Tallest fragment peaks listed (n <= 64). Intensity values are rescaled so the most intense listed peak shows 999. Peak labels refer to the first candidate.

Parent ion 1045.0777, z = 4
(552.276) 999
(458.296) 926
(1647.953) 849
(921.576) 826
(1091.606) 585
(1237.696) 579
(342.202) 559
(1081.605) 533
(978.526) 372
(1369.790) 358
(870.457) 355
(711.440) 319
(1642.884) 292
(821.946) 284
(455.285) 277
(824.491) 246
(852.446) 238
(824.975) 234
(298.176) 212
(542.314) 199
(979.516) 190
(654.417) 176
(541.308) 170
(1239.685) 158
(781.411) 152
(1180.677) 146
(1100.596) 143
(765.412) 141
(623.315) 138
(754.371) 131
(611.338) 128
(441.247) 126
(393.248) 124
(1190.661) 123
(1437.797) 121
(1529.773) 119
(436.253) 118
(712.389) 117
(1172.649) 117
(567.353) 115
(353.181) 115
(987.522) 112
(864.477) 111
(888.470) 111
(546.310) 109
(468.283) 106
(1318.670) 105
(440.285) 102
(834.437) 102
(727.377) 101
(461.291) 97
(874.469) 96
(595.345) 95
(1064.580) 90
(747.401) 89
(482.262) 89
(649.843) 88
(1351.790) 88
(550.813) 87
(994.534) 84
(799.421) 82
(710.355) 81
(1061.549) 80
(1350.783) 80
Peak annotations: no assignments
Peptide matches: no reliable match
Measured neutral mass: 4176.282 Da

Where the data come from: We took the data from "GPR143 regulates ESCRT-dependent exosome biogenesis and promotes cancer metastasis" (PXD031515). The specimen is from Homo sapiens. The data come from Q Exactive.